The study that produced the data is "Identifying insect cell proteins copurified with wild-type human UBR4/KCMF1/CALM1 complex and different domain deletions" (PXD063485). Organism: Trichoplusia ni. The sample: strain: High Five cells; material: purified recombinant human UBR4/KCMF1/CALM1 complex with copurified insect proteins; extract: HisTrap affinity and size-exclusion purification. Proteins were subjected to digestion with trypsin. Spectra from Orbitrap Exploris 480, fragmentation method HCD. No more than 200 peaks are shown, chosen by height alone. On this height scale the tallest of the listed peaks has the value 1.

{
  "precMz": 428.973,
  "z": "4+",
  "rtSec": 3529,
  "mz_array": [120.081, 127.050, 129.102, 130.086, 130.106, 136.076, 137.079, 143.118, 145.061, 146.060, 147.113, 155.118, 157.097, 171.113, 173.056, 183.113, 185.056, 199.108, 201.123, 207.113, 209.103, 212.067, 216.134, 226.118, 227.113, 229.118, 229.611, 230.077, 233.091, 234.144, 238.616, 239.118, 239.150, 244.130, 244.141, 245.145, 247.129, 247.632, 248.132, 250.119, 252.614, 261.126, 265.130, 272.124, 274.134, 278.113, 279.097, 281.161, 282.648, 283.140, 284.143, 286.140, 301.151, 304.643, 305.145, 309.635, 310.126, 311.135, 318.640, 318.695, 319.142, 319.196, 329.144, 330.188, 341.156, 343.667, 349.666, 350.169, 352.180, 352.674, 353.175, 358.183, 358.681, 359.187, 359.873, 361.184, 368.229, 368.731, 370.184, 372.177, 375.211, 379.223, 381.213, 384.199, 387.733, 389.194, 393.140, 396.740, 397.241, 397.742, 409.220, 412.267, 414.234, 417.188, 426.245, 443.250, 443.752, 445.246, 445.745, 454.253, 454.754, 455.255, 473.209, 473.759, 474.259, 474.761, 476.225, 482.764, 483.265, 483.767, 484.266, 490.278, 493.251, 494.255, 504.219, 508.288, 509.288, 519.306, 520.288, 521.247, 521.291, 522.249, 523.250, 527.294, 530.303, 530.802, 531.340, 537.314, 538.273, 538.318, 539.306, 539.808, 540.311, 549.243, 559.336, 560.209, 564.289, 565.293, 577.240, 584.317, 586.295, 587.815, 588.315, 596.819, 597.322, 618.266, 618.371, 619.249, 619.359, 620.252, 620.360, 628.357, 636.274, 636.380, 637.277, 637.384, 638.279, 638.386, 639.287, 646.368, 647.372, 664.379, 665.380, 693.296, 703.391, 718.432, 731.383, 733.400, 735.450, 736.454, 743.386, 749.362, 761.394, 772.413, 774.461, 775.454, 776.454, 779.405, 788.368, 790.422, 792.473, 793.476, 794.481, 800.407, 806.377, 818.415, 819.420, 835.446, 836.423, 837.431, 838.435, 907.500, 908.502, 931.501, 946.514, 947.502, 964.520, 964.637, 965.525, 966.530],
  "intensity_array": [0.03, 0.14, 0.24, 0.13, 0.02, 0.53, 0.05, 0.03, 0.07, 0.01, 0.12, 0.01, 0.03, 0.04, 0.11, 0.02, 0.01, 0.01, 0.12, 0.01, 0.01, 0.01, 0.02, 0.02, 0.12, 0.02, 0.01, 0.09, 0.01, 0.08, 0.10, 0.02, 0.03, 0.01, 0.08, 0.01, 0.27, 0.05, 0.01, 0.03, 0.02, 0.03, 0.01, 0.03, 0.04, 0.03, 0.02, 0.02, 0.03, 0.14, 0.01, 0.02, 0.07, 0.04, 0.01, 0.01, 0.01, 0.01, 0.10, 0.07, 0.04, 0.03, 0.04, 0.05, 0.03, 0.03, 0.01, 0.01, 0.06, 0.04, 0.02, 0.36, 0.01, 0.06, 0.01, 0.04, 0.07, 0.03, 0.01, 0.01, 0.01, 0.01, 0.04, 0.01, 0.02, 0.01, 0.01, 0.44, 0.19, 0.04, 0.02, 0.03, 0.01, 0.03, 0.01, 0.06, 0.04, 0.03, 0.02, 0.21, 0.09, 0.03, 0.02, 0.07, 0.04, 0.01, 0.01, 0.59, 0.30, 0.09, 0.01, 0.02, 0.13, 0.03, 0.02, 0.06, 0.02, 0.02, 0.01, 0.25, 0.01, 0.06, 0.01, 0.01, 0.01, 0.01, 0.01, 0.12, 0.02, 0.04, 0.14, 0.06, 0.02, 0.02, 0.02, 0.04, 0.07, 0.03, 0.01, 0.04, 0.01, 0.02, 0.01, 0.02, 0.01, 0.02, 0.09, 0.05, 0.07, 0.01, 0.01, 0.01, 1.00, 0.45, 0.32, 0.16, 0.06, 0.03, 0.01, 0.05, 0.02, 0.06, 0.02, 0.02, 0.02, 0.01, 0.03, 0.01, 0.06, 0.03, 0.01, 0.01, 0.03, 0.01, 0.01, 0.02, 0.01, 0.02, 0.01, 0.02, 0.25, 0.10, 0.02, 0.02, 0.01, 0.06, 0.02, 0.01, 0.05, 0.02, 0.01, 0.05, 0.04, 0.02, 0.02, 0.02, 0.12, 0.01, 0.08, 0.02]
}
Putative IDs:
1. SRNYDLGN[+0.9840]GVVRFSK | almost certain
Modified residues: deamidation on N8
Share of listed intensity explained: 79%
Bond coverage: 13 of 14
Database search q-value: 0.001
Precursor neutral mass: 1711.863 Da
Peak annotations:
120.081: F immonium
129.102: y1-H2O
130.086: y1-NH3
130.106: y1-H2O M+1
136.076: Y immonium
137.079: Y immonium M+1
143.118: internal LG-CO
145.061: internal GN[+0.9840]-CO
147.113: y1
157.097: internal GV
171.113: internal LG
173.056: internal GN[+0.9840]
201.123: internal DL-CO
216.134: y2-H2O
227.113: b2-NH3
229.118: internal DL
230.077: internal GN[+0.9840]G
234.144: y2
244.141: b2
245.145: b2 M+1
250.119: internal NY-CO
252.614: b4-NH3++
261.126: b4++
272.124: internal N[+0.9840]GV
278.113: internal NY
279.097: internal YD
286.140: internal DLG
309.635: b5-H2O++
310.126: b5-NH3++
318.640: b5++
318.695: y5++
319.142: b5++ M+1
319.196: y5++ M+1
329.144: internal GN[+0.9840]GV
330.188: a3
341.156: b3-NH3
358.183: b3
359.187: b3 M+1
359.873: y10+++
368.229: y6++
368.731: y6++ M+1
381.213: y3
387.733: y7-H2O++
393.140: internal NYD
396.740: y7++
397.241: y7++ M+1
397.742: y7++ M+2
412.267: internal GVVR
445.246: y8-H2O++
445.745: y8-H2O++ M+1
454.253: y8++
454.754: y8++ M+1
455.255: y8++ M+2
473.759: y9-H2O++
474.259: y9-H2O++ M+1
474.761: y9-H2O++ M+2
482.764: y9++
483.265: y9++ M+1
483.767: y9++ M+2
484.266: y9++ M+3
490.278: internal VRFS
493.251: a4
494.255: a4 M+1
504.219: b4-NH3
519.306: y4-H2O
520.288: y4-NH3
521.247: b4
522.249: b4 M+1
523.250: b4 M+2
530.303: y10-H2O++
530.802: y10-H2O++ M+1
537.314: y4
538.318: y4 M+1
539.306: y10++
539.808: y10++ M+1
540.311: y10++ M+2
549.243: internal RNYD
587.815: y11-H2O++
588.315: y11-H2O++ M+1
596.819: y11++
597.322: y11++ M+1
618.266: b5-H2O
618.371: y5-H2O
619.249: b5-NH3
619.359: y5-NH3
620.252: b5-NH3 M+1
620.360: y5-NH3 M+1
636.274: b5
636.380: y5
637.277: b5 M+1
637.384: y5 M+1
638.279: b5 M+2
638.386: y5 M+2
639.287: b5 M+3
735.450: y6
736.454: y6 M+1
749.362: b6
774.461: y7-H2O
788.368: b7-H2O
792.473: y7
793.476: y7 M+1
794.481: y7 M+2
806.377: b7
907.500: y8
908.502: y8 M+1
946.514: y9-H2O
947.502: y9-NH3
964.520: y9
965.525: y9 M+1
966.530: y9 M+2